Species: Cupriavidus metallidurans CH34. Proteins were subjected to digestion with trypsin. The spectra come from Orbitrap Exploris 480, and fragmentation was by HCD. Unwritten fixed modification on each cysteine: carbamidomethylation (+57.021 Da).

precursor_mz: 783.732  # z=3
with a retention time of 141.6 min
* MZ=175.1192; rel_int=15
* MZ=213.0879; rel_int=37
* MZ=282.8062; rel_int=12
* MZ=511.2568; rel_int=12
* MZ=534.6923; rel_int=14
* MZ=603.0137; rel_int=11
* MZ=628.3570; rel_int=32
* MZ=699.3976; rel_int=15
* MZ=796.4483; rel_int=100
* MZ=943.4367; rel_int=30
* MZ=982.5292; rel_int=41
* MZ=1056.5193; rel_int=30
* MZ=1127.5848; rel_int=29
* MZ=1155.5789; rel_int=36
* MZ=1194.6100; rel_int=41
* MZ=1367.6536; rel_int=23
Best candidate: TTN[+0.9840]DRPAWIVPDWPAPAWVR
Posterior probability: 75%
Lower-ranked matches: none of these (25%)
Neutral mass: 2348.174 Da
Annotation: 175.1192 -> y1, 628.3570 -> y5, 699.3976 -> y6, 796.4483 -> y7, 982.5292 -> y8, 1194.6100 -> y10, 943.4367 -> b8, 1056.5193 -> b9, 1155.5789 -> b10, 1367.6536 -> b12, 1127.5848 -> a10, 213.0879 -> internal PD